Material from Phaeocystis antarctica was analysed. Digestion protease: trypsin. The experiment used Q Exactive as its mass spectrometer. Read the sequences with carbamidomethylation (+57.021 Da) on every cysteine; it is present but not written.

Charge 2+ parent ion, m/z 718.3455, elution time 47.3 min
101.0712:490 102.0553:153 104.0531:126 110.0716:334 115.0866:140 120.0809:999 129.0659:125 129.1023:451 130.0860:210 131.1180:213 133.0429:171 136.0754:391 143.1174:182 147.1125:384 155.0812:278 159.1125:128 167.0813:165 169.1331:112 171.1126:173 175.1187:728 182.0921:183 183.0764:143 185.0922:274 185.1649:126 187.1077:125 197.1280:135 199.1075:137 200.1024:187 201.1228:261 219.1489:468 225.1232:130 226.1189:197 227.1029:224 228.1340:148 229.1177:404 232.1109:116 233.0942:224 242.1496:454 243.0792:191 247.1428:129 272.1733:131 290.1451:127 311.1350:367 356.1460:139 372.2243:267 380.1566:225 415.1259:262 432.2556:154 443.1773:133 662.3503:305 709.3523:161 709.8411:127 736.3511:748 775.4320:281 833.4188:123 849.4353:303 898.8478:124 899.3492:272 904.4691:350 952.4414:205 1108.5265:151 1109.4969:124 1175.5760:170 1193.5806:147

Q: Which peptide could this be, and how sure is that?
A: EMGDVEITEASVR
Match probability: 0.90

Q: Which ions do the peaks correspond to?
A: 175.1187 -> y(1), 904.4691 -> y(8), 662.3503 -> y(6), 775.4320 -> y(7), 415.1259 -> b(4)-18, 233.0942 -> a(2), 243.0792 -> b(2)-18, 1175.5760 -> y(11), 432.2556 -> y(4), 102.0553 -> a(1), 104.0531 -> Imm-M

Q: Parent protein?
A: SEC63 domain-containing protein (PANT1444_LOCUS11892, A0A7S0ES92), residues 40 to 52.

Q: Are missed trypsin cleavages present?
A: No, none.

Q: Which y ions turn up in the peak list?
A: y1, y4, y6, y7, y8 and y11.

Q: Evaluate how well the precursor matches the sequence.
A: Calculated m/z: 718.3403; error: +7.2 ppm.